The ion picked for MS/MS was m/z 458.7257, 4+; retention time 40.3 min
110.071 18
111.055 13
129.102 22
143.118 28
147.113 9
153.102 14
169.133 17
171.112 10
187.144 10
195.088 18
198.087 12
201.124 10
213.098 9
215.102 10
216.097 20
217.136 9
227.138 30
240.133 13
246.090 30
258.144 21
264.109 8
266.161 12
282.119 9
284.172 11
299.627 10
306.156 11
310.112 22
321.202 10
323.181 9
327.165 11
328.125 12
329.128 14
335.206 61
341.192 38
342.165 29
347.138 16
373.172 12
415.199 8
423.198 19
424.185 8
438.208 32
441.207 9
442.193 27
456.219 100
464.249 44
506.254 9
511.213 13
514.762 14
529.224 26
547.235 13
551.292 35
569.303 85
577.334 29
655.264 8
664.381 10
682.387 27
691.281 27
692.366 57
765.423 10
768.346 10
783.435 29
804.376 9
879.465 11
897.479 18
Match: KEDSSSGLMNTLLN[+0.9840]GHK
Assignment confidence: 99%
Mods: deamidation on N14
Molecular formula: C75H126N22O29S
Calculated mass: 1830.8782 Da
Mass error: -2.4 ppm
Bond coverage: 12 of 16
Taxon: Homo sapiens
Precursor neutral mass: 1830.874 Da
Residues the ladder does not order: K1-E2, S6-L8
Ion assignments:
147.11	y1
284.17	y2
341.19	y3
456.22	y4
569.30	y5
682.39	y6
783.44	y7
897.48	y8
514.76	y9++
258.14	b2
373.17	b3
547.24	b5
804.38	b8
129.10	y1-H2O
266.16	y2-H2O
323.18	y3-H2O
438.21	y4-H2O
765.42	y7-H2O
879.47	y8-H2O
506.25	y9-NH3++
240.13	b2-H2O
442.19	b4-H2O
529.22	b5-H2O
143.12	internal GL-CO
171.11	internal GL
195.09	internal GH
198.09	internal NT-H2O
216.10	internal NT
246.09	internal MN
310.11	internal N[+0.9840]GH
329.13	internal MNT-H2O
347.14	internal MNT
423.20	internal LN[+0.9840]GH
110.07	immonium H

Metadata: The specimen is from Homo sapiens. Peptides were produced with trypsin as the protease. The spectra were recorded with HCD fragmentation.